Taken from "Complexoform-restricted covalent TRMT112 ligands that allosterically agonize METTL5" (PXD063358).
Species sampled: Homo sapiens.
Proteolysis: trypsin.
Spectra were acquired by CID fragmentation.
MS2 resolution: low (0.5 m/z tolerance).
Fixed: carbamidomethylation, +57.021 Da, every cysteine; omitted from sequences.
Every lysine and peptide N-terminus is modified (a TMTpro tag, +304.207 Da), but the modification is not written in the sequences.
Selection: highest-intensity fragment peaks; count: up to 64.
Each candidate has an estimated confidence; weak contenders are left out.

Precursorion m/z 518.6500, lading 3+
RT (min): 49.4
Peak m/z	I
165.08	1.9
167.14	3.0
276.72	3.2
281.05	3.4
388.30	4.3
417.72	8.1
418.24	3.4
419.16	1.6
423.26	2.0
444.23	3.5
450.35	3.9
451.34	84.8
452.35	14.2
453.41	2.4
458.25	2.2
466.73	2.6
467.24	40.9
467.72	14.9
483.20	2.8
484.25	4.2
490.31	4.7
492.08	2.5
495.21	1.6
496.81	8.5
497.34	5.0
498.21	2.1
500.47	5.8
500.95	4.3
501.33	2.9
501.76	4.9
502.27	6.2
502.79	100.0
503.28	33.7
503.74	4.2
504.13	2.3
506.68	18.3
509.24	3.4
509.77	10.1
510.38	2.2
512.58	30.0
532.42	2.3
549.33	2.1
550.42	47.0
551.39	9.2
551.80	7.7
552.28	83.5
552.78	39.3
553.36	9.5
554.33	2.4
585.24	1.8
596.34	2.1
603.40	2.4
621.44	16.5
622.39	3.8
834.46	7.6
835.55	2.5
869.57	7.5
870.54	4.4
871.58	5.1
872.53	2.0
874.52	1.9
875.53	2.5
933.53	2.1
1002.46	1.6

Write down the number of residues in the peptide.
It has 9 residues.

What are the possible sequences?
#1 VTEEAVAVK (prob. 98%)

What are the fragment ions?
b5 2+ at 417.72, y1 at 451.34, y1 isotope at 452.35, b6 2+ at 467.24, b7 2+ at 502.79, precursor-H2O 3+ at 512.58, y2-H2O at 532.42, y2 at 550.42, y2 isotope at 551.39, b8 2+ at 552.28, y3-H2O at 603.40, y3 at 621.44, y3 isotope at 622.39, b5 at 834.46, b5 isotope at 835.55, b6 at 933.53

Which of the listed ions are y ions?
y1, y2 and y3.

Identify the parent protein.
Serine/threonine-protein kinase Chk1 (CHEK1, O14757), residues 30 to 38.